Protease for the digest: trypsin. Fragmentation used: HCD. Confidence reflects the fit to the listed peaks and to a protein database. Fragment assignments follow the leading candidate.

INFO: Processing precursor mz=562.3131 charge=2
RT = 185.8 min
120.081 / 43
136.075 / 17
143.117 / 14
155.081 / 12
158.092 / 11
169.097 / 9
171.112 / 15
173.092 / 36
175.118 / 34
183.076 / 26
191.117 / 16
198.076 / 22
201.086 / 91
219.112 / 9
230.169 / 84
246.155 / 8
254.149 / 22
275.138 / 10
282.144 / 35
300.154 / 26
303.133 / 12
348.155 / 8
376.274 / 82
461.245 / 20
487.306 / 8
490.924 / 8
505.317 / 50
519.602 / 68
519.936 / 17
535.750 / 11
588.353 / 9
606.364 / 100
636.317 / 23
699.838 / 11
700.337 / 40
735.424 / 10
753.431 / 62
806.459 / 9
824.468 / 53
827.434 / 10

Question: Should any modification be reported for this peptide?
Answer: Reportable modification: yes; a TMT 6/10/11-plex tag on K8.

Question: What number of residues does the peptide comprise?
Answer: Peptide length = 8 residues.

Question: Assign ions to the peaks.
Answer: 376.274 [y_1 +K[TMT6plex]] | 505.317 [y_2 +E] | 606.364 [y_3 +T] | 753.431 [y_4 +F] | 824.468 [y_5 +A] | 201.086 [b_2 +EA] | 300.154 [b_3 +V] | 487.306 [y_2-18] | 588.353 [y_3-18] | 735.424 [y_4-18] | 806.459 [y_5-18] | 183.076 [b_2-18] | 282.144 [b_3-18] | 173.092 [a_2] | 143.117 [int. AV-28] | 171.112 [int. AV] | 191.117 [int. AF-28] | 219.112 [int. AF] | 120.081 [imm F] | 230.169 [tag ion]

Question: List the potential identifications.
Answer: EAVAFTEK[TMT6plex] [near certain]

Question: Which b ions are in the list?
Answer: b2 and b3.